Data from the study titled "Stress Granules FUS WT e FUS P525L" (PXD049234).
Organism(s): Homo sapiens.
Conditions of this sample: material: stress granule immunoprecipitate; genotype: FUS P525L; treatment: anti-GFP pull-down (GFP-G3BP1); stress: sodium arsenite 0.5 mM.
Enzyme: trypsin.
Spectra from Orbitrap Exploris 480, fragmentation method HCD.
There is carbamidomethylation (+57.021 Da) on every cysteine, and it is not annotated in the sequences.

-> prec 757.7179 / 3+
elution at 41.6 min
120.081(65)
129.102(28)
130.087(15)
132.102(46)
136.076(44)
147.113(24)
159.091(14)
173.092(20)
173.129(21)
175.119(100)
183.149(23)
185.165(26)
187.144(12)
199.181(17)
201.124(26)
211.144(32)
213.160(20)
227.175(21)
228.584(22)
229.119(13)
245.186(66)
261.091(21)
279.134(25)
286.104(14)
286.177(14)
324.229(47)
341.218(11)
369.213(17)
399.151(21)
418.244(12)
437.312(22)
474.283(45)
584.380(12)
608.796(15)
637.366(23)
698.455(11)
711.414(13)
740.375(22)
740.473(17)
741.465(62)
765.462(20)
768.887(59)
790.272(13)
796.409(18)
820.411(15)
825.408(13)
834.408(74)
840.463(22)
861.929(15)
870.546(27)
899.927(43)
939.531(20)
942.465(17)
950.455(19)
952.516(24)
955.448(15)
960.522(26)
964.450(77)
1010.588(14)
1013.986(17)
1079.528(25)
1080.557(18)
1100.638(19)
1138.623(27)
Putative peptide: VSSLLHKPEFPDGEMMEVLI (probable, 90%)
Modified residues: none
Elemental formula: C102H163N23O31S2
Calculated mass: 2270.1327 Da
Mass error: -0.4 ppm
Share of listed intensity explained: 35%
Cleavages seen: 9 of 19
Taxon: Homo sapiens
Stretches of unproven order: V1-H6, P8-F10, P11-E14
Annotated peaks:
mz,ion
964.450,b17²⁺
834.408,b15²⁺
245.186,y2
120.081,Imm-F
768.887,b14²⁺
132.102,y1
899.927,b16²⁺
1138.623,b10
637.366,b6
399.151,internal PDGE
227.175,y2-H2O
765.462,b7
369.213,b4-H2O
1013.986,b18²⁺
955.448,b17-H2O²⁺
825.408,b15-H2O²⁺